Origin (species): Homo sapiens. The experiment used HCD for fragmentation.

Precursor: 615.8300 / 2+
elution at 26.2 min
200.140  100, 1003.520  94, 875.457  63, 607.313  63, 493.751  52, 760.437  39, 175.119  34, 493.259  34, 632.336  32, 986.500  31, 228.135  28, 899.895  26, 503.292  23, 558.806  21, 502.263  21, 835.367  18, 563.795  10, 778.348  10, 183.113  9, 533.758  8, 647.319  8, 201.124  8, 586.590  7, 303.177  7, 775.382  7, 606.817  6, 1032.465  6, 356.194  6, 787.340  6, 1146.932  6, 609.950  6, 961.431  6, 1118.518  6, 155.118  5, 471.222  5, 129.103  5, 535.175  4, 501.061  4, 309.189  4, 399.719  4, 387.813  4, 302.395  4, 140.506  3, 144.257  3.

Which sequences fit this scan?
NIQDKESIQR
ID confidence: strong

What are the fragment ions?
y1 = 175.119 | int. SI-H2O = 183.113 | a2 = 200.140 | int. SI = 201.124 | b2 = 228.135 | y2 = 303.177 | b3 = 356.194 | b4 = 471.222 | y8-H2O++ = 493.259 | y8-NH3++ = 493.751 | y8++ = 502.263 | y4 = 503.292 | y9++ = 558.806 | precursor-H2O++ = 606.817 | precursor-NH3++ = 607.313 | y5 = 632.336 | y6 = 760.437 | y7 = 875.457 | y8-NH3 = 986.500 | y8 = 1003.520

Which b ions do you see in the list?
b2, b3 and b4.

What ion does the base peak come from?
Peak m/z 200.140 -> a2: the first 2 residues (NI), charge 1+, minus CO.

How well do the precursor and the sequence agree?
Since the calculated m/z is 615.8255, the error works out to +7.3 ppm.

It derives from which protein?
GPN-loop GTPase 2 (GPN2, Q9H9Y4), residues 241 to 250.